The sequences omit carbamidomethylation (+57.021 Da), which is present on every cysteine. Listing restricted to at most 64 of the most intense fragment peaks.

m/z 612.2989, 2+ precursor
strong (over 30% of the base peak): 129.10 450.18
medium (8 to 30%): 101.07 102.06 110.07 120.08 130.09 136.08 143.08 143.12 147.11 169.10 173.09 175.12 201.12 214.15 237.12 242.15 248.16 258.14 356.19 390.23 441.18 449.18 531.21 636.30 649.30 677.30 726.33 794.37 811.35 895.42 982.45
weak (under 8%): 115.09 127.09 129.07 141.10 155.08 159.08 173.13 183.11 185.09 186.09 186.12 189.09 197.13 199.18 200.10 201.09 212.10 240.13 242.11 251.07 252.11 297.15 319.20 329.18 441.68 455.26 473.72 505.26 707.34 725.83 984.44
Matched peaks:
- a2, 101.07
- b2, 129.07
- y1-H2O, 129.10
- y1-NH3, 130.09
- y1, 147.11
- a3, 214.15
- internal GIS-H2O, 240.13
- b3, 242.15
- y2, 248.16
- internal GIS, 258.14
- y3, 319.20
- b4, 329.18
- y4, 390.23
- y5, 505.26
- y6, 636.30
- y7, 707.34
- y8, 794.37
- y9, 895.42
- y10, 982.45
Putative IDs:
1. AGISTSAMDAATK: 99%
Formula: C49H86N14O20S; Cleavages seen: 11 of 12; Protein: Uncharacterized protein (D9Q98_009537, A0A9D4YSM2); Organism: Chlorella vulgaris; Precursor neutral mass: 1222.583 Da; Order taken from the database: A1-G2

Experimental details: Sample origin: Chlorella vulgaris. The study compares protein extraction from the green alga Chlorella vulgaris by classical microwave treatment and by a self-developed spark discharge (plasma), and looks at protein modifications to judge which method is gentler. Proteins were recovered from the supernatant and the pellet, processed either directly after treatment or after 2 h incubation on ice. The sample: material: whole cells; treatment: spark discharge; extract: pellet; time: directly processed. The sample was digested using trypsin. Instrument and fragmentation method: Q Exactive, HCD.